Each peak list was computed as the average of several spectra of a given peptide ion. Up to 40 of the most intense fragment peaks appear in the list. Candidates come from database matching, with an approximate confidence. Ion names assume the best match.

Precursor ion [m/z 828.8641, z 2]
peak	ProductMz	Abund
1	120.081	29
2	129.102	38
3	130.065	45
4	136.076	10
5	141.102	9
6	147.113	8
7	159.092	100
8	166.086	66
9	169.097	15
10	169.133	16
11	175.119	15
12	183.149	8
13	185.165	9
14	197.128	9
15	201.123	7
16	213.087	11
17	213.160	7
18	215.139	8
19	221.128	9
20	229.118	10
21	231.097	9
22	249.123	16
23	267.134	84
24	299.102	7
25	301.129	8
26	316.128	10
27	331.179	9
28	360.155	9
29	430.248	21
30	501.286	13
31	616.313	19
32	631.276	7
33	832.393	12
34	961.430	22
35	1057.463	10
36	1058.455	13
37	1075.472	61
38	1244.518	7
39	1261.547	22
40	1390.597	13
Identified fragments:
y1 +F: 166.086
y2 +T: 267.134
b3 +KMA: 331.179
b4 +V: 430.248
b5 +A: 501.286
b6 +D: 616.313
b8 +SE: 832.393
b9 +E: 961.430
b10 +N: 1075.472
b11 +W: 1261.547
b11++: 631.276
b12 +E: 1390.597
y2-H2O: 249.123
b10-H2O: 1057.463
b10-NH3: 1058.455
b11-NH3: 1244.518
internal ET-H2O: 213.087
internal ET: 231.097
internal NW: 301.129
internal WE: 316.128
Imm-F: 120.081
Imm-W: 159.092
Candidate peptides:
1. KMAVADSEENWETF (prob. 99%)
Modifications: none; Formula: C72H105N17O26S; Calculated monoisotopic mass: 1655.7137 Da; Protein's organism: Escherichia coli

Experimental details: Source organism: Escherichia coli. The data were collected using HCD fragmentation.